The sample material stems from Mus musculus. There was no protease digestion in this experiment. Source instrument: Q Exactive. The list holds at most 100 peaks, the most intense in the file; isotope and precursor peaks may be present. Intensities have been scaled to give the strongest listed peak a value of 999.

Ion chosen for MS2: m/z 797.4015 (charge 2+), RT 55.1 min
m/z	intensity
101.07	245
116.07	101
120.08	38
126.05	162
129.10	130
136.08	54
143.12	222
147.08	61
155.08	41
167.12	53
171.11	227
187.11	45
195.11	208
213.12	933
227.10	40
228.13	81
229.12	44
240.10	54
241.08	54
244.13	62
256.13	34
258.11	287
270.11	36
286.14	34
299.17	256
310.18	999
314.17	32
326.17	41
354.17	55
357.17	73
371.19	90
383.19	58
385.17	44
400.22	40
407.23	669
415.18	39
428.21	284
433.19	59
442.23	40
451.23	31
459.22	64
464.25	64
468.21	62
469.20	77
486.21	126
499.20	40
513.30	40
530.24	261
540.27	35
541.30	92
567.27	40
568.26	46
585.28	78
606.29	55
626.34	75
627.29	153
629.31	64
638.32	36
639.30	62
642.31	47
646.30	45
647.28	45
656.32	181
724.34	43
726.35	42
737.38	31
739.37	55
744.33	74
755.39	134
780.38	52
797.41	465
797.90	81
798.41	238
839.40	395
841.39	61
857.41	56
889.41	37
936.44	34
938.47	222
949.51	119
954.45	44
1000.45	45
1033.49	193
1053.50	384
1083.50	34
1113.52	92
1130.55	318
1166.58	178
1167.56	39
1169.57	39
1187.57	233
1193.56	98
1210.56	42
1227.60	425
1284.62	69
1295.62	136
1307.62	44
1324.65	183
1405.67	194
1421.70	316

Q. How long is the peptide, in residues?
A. The peptide is 15 residues long.

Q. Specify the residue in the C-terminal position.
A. That is proline (P).

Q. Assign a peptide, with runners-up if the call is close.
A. AVQELDVKC[Carbamidomethyl]SGPPPP - 0.99

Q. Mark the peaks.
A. 116.07 (y_1+), 213.12 (y_2+), 310.18 (y_3+), 407.23 (y_4+), 464.25 (y_5+), 839.40 (y_8+), 938.47 (y_9+), 1053.50 (y_10+), 1166.58 (y_11+), 1295.62 (y_12+), 171.11 (b_2+), 299.17 (b_3+), 428.21 (b_4+), 541.30 (b_5+), 656.32 (b_6+), 755.39 (b_7+), 1130.55 (b_10+), 1187.57 (b_11+), 1284.62 (b_12+), 195.11 (y_2-H2O+), 1405.67 (y_13-H2O+), 638.32 (b_6-H2O+), 639.30 (b_6-NH3+), 737.38 (b_7-H2O+), 1113.52 (b_10-NH3+), 1169.57 (b_11-H2O+), 585.28 (b_11-H2O++), 143.12 (a_2+), 400.22 (a_4+), 513.30 (a_5+), 155.08 (internal GP), 228.13 (internal VQ), 229.12 (internal LD), 240.10 (internal QE-H2O), 258.11 (internal QE), 357.17 (internal VQE), 371.19 (internal QEL), 433.19 (internal KC[Carbamidomethyl]SG), 486.21 (internal QELD), 101.07 (immonium Q)